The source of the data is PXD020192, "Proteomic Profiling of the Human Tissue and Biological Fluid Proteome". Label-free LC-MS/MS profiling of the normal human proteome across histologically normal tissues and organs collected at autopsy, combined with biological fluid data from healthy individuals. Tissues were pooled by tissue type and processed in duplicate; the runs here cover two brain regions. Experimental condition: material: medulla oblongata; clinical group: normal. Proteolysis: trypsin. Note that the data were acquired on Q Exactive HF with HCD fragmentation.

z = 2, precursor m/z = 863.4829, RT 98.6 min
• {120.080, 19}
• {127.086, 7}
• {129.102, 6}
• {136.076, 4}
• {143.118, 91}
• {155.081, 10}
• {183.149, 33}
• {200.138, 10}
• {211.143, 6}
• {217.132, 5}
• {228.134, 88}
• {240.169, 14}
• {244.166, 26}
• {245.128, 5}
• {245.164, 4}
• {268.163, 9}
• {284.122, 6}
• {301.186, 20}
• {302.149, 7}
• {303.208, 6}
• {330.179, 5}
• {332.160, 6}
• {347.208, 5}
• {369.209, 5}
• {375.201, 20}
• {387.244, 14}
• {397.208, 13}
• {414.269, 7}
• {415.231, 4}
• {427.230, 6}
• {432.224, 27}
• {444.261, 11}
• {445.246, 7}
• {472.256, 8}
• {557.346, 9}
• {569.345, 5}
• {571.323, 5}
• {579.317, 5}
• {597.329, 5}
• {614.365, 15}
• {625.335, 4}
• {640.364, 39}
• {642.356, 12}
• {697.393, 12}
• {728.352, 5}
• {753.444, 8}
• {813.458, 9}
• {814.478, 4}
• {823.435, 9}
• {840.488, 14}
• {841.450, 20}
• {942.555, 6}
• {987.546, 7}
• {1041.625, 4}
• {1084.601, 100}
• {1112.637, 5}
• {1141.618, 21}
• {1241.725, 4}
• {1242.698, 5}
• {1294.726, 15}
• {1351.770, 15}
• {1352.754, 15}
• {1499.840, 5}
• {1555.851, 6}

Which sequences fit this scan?
(+57.02)-IGFGPIPFSLPEGLPK
Certainty: fairly confident, 85%

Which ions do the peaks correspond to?
244.166 [y2], 414.269 [y4], 640.364 [y6], 753.444 [y7], 840.488 [y8], 987.546 [y9], 1084.601 [y10], 1294.726 [y12], 1351.770 [y13], 1555.851 [y15], 228.134 [b2], 375.201 [b3], 432.224 [b4], 642.356 [b6], 129.102 [y1-18], 143.118 [a1], 200.138 [a2], 347.208 [a3], 614.365 [a6], 127.086 [int. GP-28], 155.081 [int. GP], 183.149 [int. PI-28], 211.143 [int. PI], 217.132 [int. PF-28], 245.128 [int. PF], 268.163 [int. GPI], 284.122 [int. PEG], 302.149 [int. FGP], 332.160 [int. PFS], 397.208 [int. LPEG], 415.231 [int. FGPI], 445.246 [int. IPFS], 120.080 [Imm-F]

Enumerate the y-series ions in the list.
y2, y4, y6, y7, y8, y9, y10, y12, y13 and y15.

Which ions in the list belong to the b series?
b2, b3, b4 and b6.

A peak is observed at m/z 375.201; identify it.
It is b3 at m/z 375.201: the first 3 residues (IGF), charge 1+.